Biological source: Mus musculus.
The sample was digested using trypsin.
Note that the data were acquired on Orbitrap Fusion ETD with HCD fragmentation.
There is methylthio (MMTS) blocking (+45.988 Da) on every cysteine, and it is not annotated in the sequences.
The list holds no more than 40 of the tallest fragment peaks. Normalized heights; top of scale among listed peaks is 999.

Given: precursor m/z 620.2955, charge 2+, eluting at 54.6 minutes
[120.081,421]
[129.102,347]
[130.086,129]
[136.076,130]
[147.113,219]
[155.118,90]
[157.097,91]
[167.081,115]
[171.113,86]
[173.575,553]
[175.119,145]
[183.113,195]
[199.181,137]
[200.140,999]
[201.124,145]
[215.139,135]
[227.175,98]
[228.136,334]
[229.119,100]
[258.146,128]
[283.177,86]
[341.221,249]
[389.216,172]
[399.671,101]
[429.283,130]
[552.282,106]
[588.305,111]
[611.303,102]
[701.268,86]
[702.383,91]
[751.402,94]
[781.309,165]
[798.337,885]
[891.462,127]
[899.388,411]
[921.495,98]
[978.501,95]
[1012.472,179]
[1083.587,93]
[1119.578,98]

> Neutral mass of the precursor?
M = (m/z − 1.00728) × 2 = 1238.576 Da.

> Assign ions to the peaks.
  147.113 y(1) +K
  389.216 y(3) +NQ
  552.282 y(4) +Y
  701.268 y(5) +C
  798.337 y(6) +P
  399.671 y(6)^2
  899.388 y(7) +T
  1012.472 y(8) +L
  228.136 b(2) +NL
  341.221 b(3) +L
  129.102 y(1)-18
  130.086 y(1)-17
  258.146 y(2)-17
  781.309 y(6)-17
  200.140 a(2)
  611.303 precursor-18^2
  199.181 int. LL-28
  215.139 int. LT
  227.175 int. LL
  136.076 Y immonium

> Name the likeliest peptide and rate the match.
#1 NLLTPCYNQK (firm)

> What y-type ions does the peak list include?
y1, y3, y4, y5, y6, y7 and y8.

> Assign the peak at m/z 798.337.
For m/z 798.337, the assignment is y(6): the last 6 residues (PCYNQK), charge 1+.

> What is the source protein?
Beta-hexosaminidase subunit beta (Hexb, P20060), residues 283 to 292.

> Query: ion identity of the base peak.
The identity of the m/z 200.140 peak is a(2): the first 2 residues (NL), charge 1+, minus CO.